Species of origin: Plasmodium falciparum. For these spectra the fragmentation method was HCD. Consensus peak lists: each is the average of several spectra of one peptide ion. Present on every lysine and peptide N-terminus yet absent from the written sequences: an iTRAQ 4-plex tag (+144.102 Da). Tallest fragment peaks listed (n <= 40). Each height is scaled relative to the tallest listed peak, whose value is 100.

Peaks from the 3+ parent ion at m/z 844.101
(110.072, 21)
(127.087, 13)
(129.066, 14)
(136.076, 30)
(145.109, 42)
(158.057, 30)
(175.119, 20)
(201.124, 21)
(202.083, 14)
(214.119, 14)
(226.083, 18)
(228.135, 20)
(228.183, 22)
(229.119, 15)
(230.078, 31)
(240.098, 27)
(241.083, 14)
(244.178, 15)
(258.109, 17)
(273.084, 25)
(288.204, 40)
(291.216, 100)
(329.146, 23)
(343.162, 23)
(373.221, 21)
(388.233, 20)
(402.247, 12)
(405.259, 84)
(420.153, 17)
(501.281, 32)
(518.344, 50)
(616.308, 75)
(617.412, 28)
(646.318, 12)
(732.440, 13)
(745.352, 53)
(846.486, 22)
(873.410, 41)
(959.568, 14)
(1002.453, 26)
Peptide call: VEQDEQEQNVDILNDVINK
Probability correct: 0.99
Modifications: only the fixed ones | Explained intensity: 74% | Backbone bonds with an ion: 14 of 18 | Stretches of unproven order: Q8-I12
Ions assigned:
(110.072, 21) <unassigned>
(127.087, 13) <unassigned>
(129.066, 14) <unassigned>
(136.076, 30) <unassigned>
(145.109, 42) <intact tag>
(158.057, 30) <unassigned>
(175.119, 20) <unassigned>
(201.124, 21) <int. DI-CO>
(202.083, 14) <int. ND-CO>
(214.119, 14) <int. NV>
(226.083, 18) <unassigned>
(228.135, 20) <int. LN>
(228.183, 22) <unassigned>
(229.119, 15) <int. DI>
(230.078, 31) <int. ND>
(240.098, 27) <int. EQ-H2O>
(241.083, 14) <unassigned>
(244.178, 15) <b1>
(258.109, 17) <int. EQ>
(273.084, 25) <unassigned>
(288.204, 40) <unassigned>
(291.216, 100) <y1>
(329.146, 23) <int. NVD>
(343.162, 23) <int. LND>
(373.221, 21) <b2>
(388.233, 20) <y2-NH3>
(402.247, 12) <unassigned>
(405.259, 84) <y2>
(420.153, 17) <unassigned>
(501.281, 32) <b3>
(518.344, 50) <y3>
(616.308, 75) <b4>
(617.412, 28) <y4>
(646.318, 12) <unassigned>
(732.440, 13) <y5>
(745.352, 53) <b5>
(846.486, 22) <y6>
(873.410, 41) <b6>
(959.568, 14) <y7>
(1002.453, 26) <b7>